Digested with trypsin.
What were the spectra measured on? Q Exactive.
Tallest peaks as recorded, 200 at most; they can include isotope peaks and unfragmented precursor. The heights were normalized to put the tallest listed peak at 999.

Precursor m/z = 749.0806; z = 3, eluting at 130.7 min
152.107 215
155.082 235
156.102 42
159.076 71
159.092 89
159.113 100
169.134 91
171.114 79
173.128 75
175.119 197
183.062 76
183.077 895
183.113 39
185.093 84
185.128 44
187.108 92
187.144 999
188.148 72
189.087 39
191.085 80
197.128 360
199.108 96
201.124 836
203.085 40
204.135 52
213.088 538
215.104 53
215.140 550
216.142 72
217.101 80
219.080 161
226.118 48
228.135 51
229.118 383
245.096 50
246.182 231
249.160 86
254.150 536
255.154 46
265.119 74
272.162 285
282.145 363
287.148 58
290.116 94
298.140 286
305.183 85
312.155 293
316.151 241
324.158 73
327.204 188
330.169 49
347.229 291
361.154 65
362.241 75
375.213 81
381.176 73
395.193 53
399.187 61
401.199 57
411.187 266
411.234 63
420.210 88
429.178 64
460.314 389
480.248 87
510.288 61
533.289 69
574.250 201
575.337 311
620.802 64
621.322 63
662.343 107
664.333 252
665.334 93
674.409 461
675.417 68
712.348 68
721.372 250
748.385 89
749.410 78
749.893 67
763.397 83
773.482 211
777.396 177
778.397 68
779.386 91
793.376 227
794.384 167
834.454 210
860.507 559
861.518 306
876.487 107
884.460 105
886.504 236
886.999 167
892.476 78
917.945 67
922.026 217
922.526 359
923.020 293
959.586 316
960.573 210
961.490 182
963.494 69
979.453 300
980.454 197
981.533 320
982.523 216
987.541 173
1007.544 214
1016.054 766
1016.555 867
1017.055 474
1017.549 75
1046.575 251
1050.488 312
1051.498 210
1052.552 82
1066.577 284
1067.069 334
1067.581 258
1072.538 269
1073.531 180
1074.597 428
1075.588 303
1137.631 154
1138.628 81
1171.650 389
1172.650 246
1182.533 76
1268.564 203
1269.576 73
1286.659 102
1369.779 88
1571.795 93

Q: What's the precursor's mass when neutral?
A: It comes to 2244.220 Da, via (m/z − 1.00728) × 3.

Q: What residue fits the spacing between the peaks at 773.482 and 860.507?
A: With a residue mass of 87.032, serine (S) matches the gap of 87.025.

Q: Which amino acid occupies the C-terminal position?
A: Lysine (K)

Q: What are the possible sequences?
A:
#1 LTGMAFRVPTPDVSVVDLTVK, very strong

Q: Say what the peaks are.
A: y2 246.182 | y3 347.229 | y4 460.314 | y5 575.337 | y6 674.409 | y7 773.482 | y8 860.507 | y9 959.586 | y13 1369.779 | y16++ 886.504 | y17++ 922.026 | y18++ 987.541 | y19++ 1016.054 | y20++ 1066.577 | b2 215.140 | b3 272.162 | b7 777.396 | b8 876.487 | b10 1074.597 | b11 1171.650 | b12 1286.659 | y19-NH3++ 1007.544 | b2-H2O 197.128 | b3-H2O 254.150 | b17-H2O++ 884.460 | a2 187.144 | a7 749.410 | int(TG) 159.076 | int(VS-CO) 159.113 | int(PT-CO) 171.114 | int(TV-CO) 173.128 | int(TV-H2O) 183.113 | int(PD-CO) 185.093 | int(VS) 187.108 | int(PT) 199.108 | int(TV) 201.124 | int(MA) 203.085 | int(PD) 213.088 | int(DV) 215.104 | int(DL) 229.118 | int(TGM) 290.116 | int(PDV) 312.155 | int(DLT) 330.169 | int(TGMA) 361.154 | int(AFR) 375.213 | int(PDVS) 399.187 | int(PTPD) 411.187 | a2 isotope 188.148 | b2 isotope 216.142 | b3-H2O isotope 255.154 | y6 isotope 675.417 | b7 isotope 778.397 | y8 isotope 861.518 | y16++ isotope 886.999 | y17++ isotope 922.526 | y17++ 2nd isotope 923.020 | y19++ isotope 1016.555 | y19++ 2nd isotope 1017.055 | y19++ 3rd isotope 1017.549 | b11 isotope 1172.650

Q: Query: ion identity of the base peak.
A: m/z 187.144 corresponds to a2, i.e. the first 2 residues (LT), charge 1+, minus CO.